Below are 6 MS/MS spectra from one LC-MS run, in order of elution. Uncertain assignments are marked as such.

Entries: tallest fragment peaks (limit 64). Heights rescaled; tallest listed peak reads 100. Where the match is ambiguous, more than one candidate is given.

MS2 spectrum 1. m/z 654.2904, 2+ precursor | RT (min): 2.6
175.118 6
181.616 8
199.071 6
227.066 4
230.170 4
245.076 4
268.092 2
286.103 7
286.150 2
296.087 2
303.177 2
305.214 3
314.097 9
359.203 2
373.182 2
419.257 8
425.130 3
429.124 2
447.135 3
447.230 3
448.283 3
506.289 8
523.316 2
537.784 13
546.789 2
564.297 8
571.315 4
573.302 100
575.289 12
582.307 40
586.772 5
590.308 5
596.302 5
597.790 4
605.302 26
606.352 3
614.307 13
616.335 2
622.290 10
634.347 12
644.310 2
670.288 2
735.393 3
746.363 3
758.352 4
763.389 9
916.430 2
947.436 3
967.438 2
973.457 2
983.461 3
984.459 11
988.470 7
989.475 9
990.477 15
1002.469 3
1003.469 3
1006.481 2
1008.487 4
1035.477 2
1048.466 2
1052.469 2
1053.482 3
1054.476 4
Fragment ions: y1 175.118, y3-NH3 286.150, y3 303.177, intact tag 305.214, y4-NH3 373.182, y5 447.230, y7 575.289, precursor-H3PO4²⁺ 605.302, precursor-CH4SO²⁺ 622.290, y8-H3PO4 644.310, y9-H3PO4 758.352, b9-H3PO4 1035.477
Assignment: [+304.2071]-M[+15.9949]NS[+79.9663]GAGSGAR (good)
Modifications: a TMTpro tag on the N-terminus, oxidation on M1 and phosphorylation on S3
Precursor mass error: +0.1 ppm
Explained intensity: 16%

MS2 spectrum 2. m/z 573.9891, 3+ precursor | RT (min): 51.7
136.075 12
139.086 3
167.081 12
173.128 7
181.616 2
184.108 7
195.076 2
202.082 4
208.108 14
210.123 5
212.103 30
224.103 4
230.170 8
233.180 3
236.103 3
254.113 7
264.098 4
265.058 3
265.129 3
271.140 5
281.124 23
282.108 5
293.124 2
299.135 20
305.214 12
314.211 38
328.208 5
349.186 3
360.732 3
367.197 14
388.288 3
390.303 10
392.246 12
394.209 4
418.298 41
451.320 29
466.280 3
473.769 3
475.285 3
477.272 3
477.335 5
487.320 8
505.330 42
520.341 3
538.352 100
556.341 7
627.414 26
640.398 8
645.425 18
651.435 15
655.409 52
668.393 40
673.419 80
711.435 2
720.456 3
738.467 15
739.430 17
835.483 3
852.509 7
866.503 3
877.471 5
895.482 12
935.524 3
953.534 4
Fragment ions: internal PN-CO 184.108, internal NS 202.082, internal PN 212.103, internal PNS-H2O 281.124, internal PNS 299.135, intact tag 305.214, y4-H2O²⁺ 360.732, a1 390.303, b1 418.298, y1 451.320, y6-H2O²⁺ 466.280, y6²⁺ 475.285, a2 477.335, b2-H2O 487.320, b2 505.330, y2-H2O 520.341, y2 538.352, y3 651.435, b4-H3PO4 673.419, y4-H2O 720.456, y4 738.467, y5-NH3 835.483, y5 852.509
Assignment: [+304.2071]-ISS[+79.9663]VPNSLSK[+304.2071] (firm)
Modifications: a TMTpro tag on the N-terminus, phosphorylation on S3 and a TMTpro tag on K10
Precursor mass error: -0.6 ppm
Explained intensity: 55%

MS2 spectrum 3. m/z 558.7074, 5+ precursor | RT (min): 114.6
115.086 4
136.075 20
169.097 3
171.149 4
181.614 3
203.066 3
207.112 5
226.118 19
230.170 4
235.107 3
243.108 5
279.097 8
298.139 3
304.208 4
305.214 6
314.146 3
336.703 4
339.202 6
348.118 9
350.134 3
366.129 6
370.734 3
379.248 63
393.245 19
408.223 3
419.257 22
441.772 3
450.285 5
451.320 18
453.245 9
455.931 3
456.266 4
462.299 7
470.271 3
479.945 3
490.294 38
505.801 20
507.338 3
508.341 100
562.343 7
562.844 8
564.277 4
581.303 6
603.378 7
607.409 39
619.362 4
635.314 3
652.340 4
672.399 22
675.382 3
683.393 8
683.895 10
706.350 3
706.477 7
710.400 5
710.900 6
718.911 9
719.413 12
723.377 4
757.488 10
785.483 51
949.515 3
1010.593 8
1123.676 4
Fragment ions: imm Y 136.075, internal DS 203.066, internal AY-CO 207.112, internal PQ 226.118, internal AY 235.107, internal NQ 243.108, internal YD 279.097, y3²⁺ 304.208, intact tag 305.214, internal NQA 314.146, internal LPQ 339.202, internal YDS-H2O 348.118, internal AYD 350.134, internal YDS 366.129, b1 419.257, y1 451.320, internal PQLN 453.245, a2 462.299, b2 490.294, y2 508.341, internal PQLNQ 581.303, b3 603.378, y3 607.409, y9-H2O²⁺ 619.362, internal PQLNQA 652.340, b4-H3PO4 672.399, y4 706.477, y11-H2O²⁺ 718.911, y11-H2O²⁺ M+1 719.413, b5-H3PO4 785.483, b8-H3PO4 1123.676
Assignment: [+304.2071]-NAIS[+79.9663]LPQLNQAAYDSLVVGK[+304.2071] (firm)
Modifications: a TMTpro tag on the N-terminus, phosphorylation on S4 and a TMTpro tag on K20
Precursor mass error: -0.5 ppm
Explained intensity: 66%

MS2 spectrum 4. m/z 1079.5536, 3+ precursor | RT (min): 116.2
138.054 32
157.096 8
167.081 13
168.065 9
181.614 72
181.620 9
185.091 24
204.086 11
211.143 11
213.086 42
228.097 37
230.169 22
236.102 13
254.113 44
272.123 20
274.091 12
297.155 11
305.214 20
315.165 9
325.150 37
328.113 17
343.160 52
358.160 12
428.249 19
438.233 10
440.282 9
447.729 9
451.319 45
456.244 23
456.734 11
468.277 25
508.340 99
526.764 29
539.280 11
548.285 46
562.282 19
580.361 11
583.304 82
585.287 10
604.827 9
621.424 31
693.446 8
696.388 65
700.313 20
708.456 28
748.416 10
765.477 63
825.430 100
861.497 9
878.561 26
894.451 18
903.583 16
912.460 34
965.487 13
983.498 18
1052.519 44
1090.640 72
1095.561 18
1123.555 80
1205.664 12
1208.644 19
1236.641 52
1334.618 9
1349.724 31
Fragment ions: internal PS-CO 157.096, internal PS-H2O 167.081, internal PS 185.091, internal LP 211.143, internal DP 213.086, internal PSS-H2O 254.113, internal PSS 272.123, intact tag 305.214, internal GSLG 315.165, internal DPD 328.113, internal PSSA 343.160, internal DLE 358.160, a1 440.282, y1 451.319, internal PSSAI 456.244, b1 468.277, y2 508.340, b2 583.304, internal PSSAIE 585.287, y3 621.424, b3 696.388, y4 708.456, y5 765.477, b4 825.430, y6 878.561, b5-H2O 894.451, b5 912.460, b6-H2O 965.487, b6 983.498, b7-H3PO4 1052.519, y8 1090.640, b8-H3PO4 1123.555, y9 1205.664, b9-H3PO4 1236.641, b9 1334.618, b10-H3PO4 1349.724
Assignment: [+304.2071]-YDLESAS[+79.9663]AILPSSAIEDPDLGSLGK[+304.2071] (firm)
Modifications: a TMTpro tag on the N-terminus, phosphorylation on S7 and a TMTpro tag on K25
Precursor mass error: -0.3 ppm
Explained intensity: 70%

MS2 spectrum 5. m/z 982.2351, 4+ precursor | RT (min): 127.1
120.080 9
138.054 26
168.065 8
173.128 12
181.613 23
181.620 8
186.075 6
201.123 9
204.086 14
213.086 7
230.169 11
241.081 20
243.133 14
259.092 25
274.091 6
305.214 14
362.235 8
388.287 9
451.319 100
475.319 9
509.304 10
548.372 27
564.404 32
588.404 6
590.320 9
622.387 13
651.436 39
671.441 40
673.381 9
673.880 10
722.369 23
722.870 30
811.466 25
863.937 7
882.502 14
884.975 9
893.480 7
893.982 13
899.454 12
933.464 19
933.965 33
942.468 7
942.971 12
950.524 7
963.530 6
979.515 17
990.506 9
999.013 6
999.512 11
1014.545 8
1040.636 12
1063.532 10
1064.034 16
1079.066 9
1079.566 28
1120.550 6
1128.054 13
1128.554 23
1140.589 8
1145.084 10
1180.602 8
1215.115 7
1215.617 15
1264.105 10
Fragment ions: imm F 120.080, internal LS-CO 173.128, internal LS 201.123, internal EE-H2O 241.081, internal LE 243.133, internal EE 259.092, intact tag 305.214, b1 362.235, y1 451.319, b2 509.304, y2 564.404, b3 622.387, y3 651.436, b11-H3PO4²⁺ 673.381, b11-H3PO4²⁺ M+1 673.880, b11²⁺ 722.369, b11²⁺ M+1 722.870, y4 811.466, y5 882.502, b16-H3PO4²⁺ 893.480, b16-H3PO4²⁺ M+1 893.982, b16-H2O²⁺ 933.464, b16-NH3²⁺ 933.965, b16²⁺ 942.468, b16²⁺ M+1 942.971, b8-H3PO4 979.515, b17-NH3²⁺ 990.506, b17²⁺ 999.013, b17²⁺ M+1 999.512, b18-H3PO4²⁺ 1014.545, b18²⁺ 1063.532, b18²⁺ M+1 1064.034, b19-H3PO4²⁺ 1079.066, b19²⁺ 1128.054, b19²⁺ M+1 1128.554, y7 1140.589, b22-NH3²⁺ 1264.105
Assignment: [+304.2071]-GFLSSGGS[+79.9663]PLRPANASLEEMASLEEEAC[+57.0215]SLK[+304.2071] (tentative); or [+304.2071]-GFLS[+79.9663]SGGSPLRPANASLEEMASLEEEAC[+57.0215]SLK[+304.2071] (speculative); or [+304.2071]-GFLSS[+79.9663]GGSPLRPANASLEEMASLEEEAC[+57.0215]SLK[+304.2071] (speculative)
Same sequence; the site is what is uncertain.

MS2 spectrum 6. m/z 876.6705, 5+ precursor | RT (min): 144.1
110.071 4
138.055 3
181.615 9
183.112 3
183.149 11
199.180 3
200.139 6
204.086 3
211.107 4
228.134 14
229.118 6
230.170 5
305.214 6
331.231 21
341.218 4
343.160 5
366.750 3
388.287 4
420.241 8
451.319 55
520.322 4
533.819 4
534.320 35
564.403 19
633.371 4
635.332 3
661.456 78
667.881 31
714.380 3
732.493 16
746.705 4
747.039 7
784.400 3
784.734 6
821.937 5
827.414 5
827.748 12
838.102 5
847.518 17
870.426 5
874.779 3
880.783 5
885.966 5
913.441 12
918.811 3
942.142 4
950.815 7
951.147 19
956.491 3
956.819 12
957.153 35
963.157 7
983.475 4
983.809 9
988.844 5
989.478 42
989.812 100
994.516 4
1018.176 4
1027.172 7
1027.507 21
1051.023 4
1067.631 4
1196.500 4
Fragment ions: imm H 110.071, internal LN-CO 200.139, internal LN 228.134, internal LD 229.118, intact tag 305.214, y3²⁺ 331.231, internal LLN 341.218, internal NLD 343.160, y4²⁺ 366.750, b1 420.241, y1 451.319, b4²⁺ 534.320, y2 564.403, b6²⁺ 633.371, b3 635.332, y3 661.456, b7-H3PO4²⁺ 667.881, y4 732.493, b15³⁺ 746.705, b15³⁺ M+1 747.039, b16³⁺ 784.400, b16³⁺ M+1 784.734, b9²⁺ 821.937, b17³⁺ 827.414, b17³⁺ M+1 827.748, y5 847.518, b18³⁺ 870.426, b10²⁺ 885.966, b19³⁺ 913.441, b12-NH3²⁺ 956.491, b21³⁺ 989.478, b21³⁺ M+1 989.812, b22³⁺ 1027.172, b22³⁺ M+1 1027.507, b14²⁺ 1051.023, b4 1067.631
Assignment: [+304.2071]-DSQK[+304.2071]PTS[+79.9663]PLQSAGDHLEEELDLLLNLDAPIK[+304.2071] (good)
Modifications: a TMTpro tag on the N-terminus, a TMTpro tag on K4, phosphorylation on S7 and a TMTpro tag on K31
Precursor mass error: +0.7 ppm
Explained intensity: 76%

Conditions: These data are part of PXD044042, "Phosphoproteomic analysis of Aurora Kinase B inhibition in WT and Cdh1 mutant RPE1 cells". The sample was sourced from Homo sapiens. The sample: strain: RPE1; material: cells; tmt mix: wild type and Cdh1 mutant, barasertib and untreated. Protease for the digest: trypsin. The instrument in this experiment was Orbitrap Eclipse; ions were fragmented by HCD.